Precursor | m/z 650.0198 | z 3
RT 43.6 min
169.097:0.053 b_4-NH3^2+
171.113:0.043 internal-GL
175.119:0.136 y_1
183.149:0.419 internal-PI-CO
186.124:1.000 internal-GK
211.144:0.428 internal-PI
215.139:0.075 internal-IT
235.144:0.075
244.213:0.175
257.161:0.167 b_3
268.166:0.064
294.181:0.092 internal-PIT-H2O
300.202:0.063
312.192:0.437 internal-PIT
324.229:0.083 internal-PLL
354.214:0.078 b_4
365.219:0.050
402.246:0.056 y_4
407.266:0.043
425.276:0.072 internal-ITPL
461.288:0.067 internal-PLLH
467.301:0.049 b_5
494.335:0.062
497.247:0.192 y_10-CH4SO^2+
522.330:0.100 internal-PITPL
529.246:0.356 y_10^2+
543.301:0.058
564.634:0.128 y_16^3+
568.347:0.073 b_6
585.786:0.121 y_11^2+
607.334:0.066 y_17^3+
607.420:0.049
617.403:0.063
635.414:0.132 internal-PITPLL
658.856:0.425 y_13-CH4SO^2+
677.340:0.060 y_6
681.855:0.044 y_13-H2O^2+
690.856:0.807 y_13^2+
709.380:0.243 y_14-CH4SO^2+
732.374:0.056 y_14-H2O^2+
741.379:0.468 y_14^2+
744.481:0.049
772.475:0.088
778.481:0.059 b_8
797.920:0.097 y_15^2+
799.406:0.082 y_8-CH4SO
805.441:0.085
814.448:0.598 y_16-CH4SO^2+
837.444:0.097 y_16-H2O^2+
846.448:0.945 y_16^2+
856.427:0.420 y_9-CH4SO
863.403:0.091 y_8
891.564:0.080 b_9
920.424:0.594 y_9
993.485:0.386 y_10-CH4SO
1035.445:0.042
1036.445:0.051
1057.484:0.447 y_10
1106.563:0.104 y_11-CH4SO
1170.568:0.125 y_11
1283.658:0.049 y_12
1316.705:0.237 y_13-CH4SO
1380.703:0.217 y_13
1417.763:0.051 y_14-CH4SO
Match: AGKPITPLLHGGEQM[Oxidation]GGLR
Certainty: very high
Calculated mass: 1947.0360 Da; Error: +0.8 ppm; Matched intensity: 92%; Bonds covered: 13 of 18; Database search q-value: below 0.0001; Taxon: Entamoeba histolytica

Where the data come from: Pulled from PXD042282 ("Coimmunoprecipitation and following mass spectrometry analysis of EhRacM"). Source species: Entamoeba histolytica HM-1:IMSS. The sample: strain: HM-1:IMSS; material: trophozoites; genotype: HA-EhRacM overexpression; treatment: DSP crosslinking; medium: BIS medium; extract: anti-HA co-immunoprecipitation eluate. The protein sample was treated with trypsin for digestion. Data acquired on Orbitrap Fusion Lumos.